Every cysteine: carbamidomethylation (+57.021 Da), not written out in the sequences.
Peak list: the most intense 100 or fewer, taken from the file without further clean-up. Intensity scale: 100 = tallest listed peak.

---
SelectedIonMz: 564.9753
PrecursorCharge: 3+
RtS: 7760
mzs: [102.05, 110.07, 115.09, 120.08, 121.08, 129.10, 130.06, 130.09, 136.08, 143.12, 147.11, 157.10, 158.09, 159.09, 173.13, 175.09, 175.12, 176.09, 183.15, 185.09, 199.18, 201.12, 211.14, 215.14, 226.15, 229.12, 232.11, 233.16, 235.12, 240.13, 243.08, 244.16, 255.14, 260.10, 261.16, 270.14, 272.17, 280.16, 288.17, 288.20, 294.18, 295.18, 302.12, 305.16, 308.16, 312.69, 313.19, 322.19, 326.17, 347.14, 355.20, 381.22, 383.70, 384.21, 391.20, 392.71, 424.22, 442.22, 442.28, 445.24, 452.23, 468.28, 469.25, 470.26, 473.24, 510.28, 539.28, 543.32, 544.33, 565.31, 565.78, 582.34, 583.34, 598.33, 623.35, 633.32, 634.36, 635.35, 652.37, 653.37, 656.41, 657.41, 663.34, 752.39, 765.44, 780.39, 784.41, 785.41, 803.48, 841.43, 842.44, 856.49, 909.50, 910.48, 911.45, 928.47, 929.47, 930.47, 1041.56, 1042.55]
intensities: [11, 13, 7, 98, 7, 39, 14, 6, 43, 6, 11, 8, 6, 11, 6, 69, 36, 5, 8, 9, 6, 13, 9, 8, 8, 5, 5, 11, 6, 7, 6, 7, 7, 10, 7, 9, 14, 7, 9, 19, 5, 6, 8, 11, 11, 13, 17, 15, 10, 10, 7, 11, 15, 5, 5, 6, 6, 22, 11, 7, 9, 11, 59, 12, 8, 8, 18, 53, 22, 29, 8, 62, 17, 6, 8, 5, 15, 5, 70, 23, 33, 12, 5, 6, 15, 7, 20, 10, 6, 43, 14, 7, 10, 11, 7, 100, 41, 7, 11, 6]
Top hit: SPKEPLISGW(ox)LFFR, probability 0.75
Measured neutral mass: 1691.904 Da
Fragment ions: 175.12 (y1), 322.19 (y2), 469.25 (y3), 582.34 (y4), 784.41 (y5), 392.71 (y5^2+), 841.43 (y6), 928.47 (y7), 185.09 (b2), 313.19 (b3), 157.10 (b3^2+), 539.28 (b5), 270.14 (b5^2+), 652.37 (b6), 765.44 (b7), 909.50 (b9), 158.09 (y1-NH3), 305.16 (y2-NH3), 452.23 (y3-NH3), 295.18 (b3-H2O), 424.22 (b4-H2O), 634.36 (b6-H2O), 173.13 (int(IS-CO)), 183.15 (int(PL-CO)), 201.12 (int(IS)), 211.14 (int(PL)), 226.15 (int(PK)), 232.11 (int(GW(ox)-CO)), 233.16 (int(LF-CO)), 260.10 (int(GW(ox))), 261.16 (int(LF)), 347.14 (int(SGW(ox))), 355.20 (int(PKE)), 468.28 (int(KEPL)), 102.05 (immonium E), 120.08 (immonium F), 159.09 (immonium W), 121.08 (immonium F isotope), 470.26 (y3 isotope), 583.34 (y4 isotope), 653.37 (b6 isotope), 785.41 (y5 isotope), 842.44 (y6 isotope), 929.47 (y7 isotope), 930.47 (y7 2nd isotope)

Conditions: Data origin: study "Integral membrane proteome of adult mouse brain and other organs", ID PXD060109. The sample was sourced from Mus musculus. Experimental condition: genotype: wild type; material: skeletal muscle; extract: integral membrane fraction (carbonate-extracted); time: adult. The protein sample was treated with trypsin for digestion.